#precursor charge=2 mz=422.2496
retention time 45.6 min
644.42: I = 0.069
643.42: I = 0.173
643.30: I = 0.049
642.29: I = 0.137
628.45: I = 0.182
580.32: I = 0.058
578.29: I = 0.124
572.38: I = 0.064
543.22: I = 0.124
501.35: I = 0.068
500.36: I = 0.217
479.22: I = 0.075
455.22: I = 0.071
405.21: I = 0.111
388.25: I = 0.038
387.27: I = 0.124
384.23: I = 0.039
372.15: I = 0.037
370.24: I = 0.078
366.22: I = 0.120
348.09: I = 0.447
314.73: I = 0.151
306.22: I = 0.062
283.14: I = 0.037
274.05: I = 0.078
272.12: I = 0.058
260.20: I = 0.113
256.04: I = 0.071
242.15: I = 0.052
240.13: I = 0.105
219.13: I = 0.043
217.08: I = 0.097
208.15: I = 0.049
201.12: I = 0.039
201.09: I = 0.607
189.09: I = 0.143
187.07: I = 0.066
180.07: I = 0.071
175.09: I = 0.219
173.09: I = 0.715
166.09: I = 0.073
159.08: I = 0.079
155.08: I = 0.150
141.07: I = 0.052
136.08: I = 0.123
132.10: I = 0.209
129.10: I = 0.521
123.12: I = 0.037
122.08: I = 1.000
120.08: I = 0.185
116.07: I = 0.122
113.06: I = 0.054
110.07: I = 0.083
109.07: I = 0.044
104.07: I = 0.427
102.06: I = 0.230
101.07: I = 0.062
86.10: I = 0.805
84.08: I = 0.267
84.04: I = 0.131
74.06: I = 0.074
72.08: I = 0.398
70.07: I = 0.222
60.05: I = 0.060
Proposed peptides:
1) AEAALQKL 99%
Mods: none
Calculated mass: 842.4862 Da
Precursor mass error: -1.8 ppm
Share of listed intensity explained: 35%
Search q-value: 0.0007
Protein's organism: Homo sapiens
Residues whose order the peaks leave open: A1-E2
Explained peaks: 132.10 y1 +L; 260.20 y2 +K; 388.25 y3 +Q; 501.35 y4 +L; 572.38 y5 +A; 643.42 y6 +A; 201.09 b2 +AE; 272.12 b3 +A; 370.24 y3-H2O; 173.09 a2; 384.23 internal AALQ; 84.04 imm(E-H2O); 84.08 imm(K-NH3); 86.10 imm(L/I); 101.07 imm(Q); 102.06 imm(E)

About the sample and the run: Sample: Homo sapiens. The experiment did not involve protease digestion of the sample. Which instrument and fragmentation? Q Exactive and HCD.